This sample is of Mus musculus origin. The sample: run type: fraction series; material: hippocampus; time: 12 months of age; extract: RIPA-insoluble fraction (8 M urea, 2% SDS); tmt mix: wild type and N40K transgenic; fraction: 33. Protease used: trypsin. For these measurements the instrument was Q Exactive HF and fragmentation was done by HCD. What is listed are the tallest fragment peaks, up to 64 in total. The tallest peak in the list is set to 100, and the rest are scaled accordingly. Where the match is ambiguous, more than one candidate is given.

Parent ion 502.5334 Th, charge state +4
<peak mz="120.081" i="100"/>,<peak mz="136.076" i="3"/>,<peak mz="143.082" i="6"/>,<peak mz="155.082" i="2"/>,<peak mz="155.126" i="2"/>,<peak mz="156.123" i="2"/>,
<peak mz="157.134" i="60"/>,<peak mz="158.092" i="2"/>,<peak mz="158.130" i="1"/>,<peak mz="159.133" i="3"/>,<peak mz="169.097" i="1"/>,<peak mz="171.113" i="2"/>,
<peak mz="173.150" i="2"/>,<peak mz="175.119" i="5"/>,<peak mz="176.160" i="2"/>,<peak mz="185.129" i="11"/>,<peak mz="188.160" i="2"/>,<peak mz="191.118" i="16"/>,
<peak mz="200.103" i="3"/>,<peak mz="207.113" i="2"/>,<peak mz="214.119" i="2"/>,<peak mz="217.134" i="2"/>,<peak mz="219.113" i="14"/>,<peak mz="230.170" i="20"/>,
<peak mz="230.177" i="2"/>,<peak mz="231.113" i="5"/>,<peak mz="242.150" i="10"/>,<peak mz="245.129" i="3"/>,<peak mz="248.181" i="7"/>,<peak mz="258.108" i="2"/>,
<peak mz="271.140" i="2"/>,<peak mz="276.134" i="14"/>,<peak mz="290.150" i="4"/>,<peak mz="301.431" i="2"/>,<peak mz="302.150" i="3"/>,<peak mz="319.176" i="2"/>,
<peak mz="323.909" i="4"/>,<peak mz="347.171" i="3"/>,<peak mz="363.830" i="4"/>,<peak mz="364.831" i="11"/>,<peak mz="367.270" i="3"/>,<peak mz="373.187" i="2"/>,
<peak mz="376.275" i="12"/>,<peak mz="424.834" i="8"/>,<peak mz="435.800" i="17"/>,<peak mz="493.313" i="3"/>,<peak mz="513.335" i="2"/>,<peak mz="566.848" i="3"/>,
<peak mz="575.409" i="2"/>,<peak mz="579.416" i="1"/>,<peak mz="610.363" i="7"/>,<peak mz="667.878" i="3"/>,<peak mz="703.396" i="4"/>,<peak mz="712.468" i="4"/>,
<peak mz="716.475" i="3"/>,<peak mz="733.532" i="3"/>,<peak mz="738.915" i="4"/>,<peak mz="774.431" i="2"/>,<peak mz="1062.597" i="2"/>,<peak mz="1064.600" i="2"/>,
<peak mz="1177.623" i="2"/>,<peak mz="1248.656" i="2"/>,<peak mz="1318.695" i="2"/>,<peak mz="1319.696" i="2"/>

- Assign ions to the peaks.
  376.275 is y1 +K(tmt), 733.532 is y2 +K(tmt), 367.270 is y2++, 435.800 is y3++ +H, 493.313 is y4++ +D, 566.848 is y5++ +F, 610.363 is y6++ +S, 667.878 is y7++ +D, 703.396 is y8++ +A, 738.915 is y9++ +A, 774.431 is y10++ +A, 185.129 is b2 +AI, 242.150 is b3 +G, 157.134 is a2, 143.082 is internal-AA, 171.113 is internal-IG, 191.118 is internal-AF-CO, 214.119 is internal-AAA, 219.113 is internal-AF, 258.108 is internal-AAD, 276.134 is internal-GAF, 290.150 is internal-AFA, 347.171 is internal-GAFA, 120.081 is immonium F, 230.170 is tag ion

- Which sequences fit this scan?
  AIGAFAAADSFDHK(tmt)K(tmt) - almost certain

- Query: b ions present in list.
  b2 and b3.

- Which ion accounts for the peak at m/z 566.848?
  m/z 566.848 is labelled y5++, which refers to the last 5 residues (FDHKK), charge 2+.

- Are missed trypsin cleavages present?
  1, on the C-terminal side of K14.